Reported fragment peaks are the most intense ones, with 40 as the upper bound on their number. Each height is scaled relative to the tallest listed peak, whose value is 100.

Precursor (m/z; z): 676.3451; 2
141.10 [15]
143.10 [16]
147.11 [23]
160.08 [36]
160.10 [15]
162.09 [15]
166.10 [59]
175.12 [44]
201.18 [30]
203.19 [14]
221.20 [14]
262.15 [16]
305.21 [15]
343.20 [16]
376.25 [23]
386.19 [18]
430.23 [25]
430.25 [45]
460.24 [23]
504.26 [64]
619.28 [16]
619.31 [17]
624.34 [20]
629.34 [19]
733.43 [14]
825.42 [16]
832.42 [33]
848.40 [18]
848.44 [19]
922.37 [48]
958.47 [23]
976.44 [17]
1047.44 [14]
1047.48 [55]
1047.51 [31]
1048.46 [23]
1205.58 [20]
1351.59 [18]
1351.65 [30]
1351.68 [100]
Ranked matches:
1. [iTRAQ8plex]-AELDDTPMR (0.99)
Elemental formula: C49[13C]7H94N15[15N]O20S | Matched intensity: 28% | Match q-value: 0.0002 | Protein match: RRM domain-containing protein (SFPQ, A0ABI7ZG06) | Protein positions: 344-352 | Protein's organism: Felis catus | Residues whose order the peaks leave open: E2-D4, T6-M8
Peak annotations: 175.12 = y1 | 504.26 = y4 | 619.28 = y5 | 976.44 = y8 | 376.25 = b1 | 848.44 = b5 | 386.19 = y3-NH3 | 1351.68 = prec

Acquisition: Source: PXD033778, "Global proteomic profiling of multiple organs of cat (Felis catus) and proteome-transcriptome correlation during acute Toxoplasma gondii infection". Derived from Felis catus. The sample: time: 7 days post-infection. The sample was digested using trypsin. MS instrument: TripleTOF 5600.